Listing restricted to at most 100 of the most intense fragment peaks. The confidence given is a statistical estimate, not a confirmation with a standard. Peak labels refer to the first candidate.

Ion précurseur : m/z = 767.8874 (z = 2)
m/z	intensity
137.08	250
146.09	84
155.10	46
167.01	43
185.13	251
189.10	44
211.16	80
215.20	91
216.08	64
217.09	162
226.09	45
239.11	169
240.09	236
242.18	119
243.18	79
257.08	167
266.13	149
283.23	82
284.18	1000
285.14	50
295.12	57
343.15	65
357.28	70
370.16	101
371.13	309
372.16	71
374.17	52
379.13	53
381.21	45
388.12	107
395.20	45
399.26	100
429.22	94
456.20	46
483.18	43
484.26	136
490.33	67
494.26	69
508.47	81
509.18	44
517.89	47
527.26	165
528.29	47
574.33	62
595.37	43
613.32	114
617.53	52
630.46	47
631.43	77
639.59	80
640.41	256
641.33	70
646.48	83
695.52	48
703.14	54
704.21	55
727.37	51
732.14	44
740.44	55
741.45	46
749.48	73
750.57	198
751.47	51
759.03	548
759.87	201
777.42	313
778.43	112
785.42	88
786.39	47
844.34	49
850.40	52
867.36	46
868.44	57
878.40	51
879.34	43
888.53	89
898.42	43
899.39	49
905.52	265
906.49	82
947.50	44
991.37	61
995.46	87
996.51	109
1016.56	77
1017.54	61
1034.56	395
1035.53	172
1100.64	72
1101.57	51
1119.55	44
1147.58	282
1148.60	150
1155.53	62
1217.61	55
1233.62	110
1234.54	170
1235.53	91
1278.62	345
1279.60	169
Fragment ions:
m/z 185.13: y1
m/z 284.18: y2
m/z 399.26: y3
m/z 527.26: y4
m/z 640.41: y5
m/z 777.42: y6
m/z 905.52: y7
m/z 1034.56: y8
m/z 517.89: y8(2+)
m/z 1147.58: y9
m/z 574.33: y9(2+)
m/z 1278.62: y10
m/z 257.08: b2
m/z 388.12: b3
m/z 167.01: y1-18
m/z 266.13: y2-18
m/z 381.21: y3-18
m/z 888.53: y7-17
m/z 1016.56: y8-18
m/z 239.11: b2-18
m/z 240.09: b2-17
m/z 370.16: b3-18
m/z 371.13: b3-17
m/z 483.18: b4-18
m/z 484.26: b4-17
m/z 613.32: b5-17
m/z 878.40: b7-17
m/z 991.37: b8-17
m/z 1119.55: b9-17
m/z 1233.62: b10-18
m/z 1234.54: b10-17
m/z 867.36: a7
m/z 759.03: precursor-18(2+)
m/z 372.16: b3-17+i
m/z 528.29: y4+i
m/z 641.33: y5+i
m/z 778.43: y6+i
m/z 906.49: y7+i
m/z 1035.53: y8+i
m/z 1148.60: y9+i
m/z 1235.53: b10-17+i
m/z 1279.60: y10+i
Ranked matches:
#1 QQMLEQHLQDVR[+10.0083] (prob. 99%)
Molecular formula: C57[13C]6H105N17[15N]4O21S; Theoretical neutral mass: 1533.7597 Da; Share of listed intensity explained: 64%; Source protein: Signal transducer and activator of transcription 3 (STAT3, P40763); Organism: Homo sapiens; Order not fixed by the main ion series: none

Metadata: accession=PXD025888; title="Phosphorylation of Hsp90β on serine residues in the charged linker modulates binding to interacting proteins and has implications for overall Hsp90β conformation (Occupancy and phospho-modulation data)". The sample was taken from Homo sapiens. The mass spectrometer was Orbitrap Fusion. Fragments were measured at unit resolution, so match them within 0.5 m/z.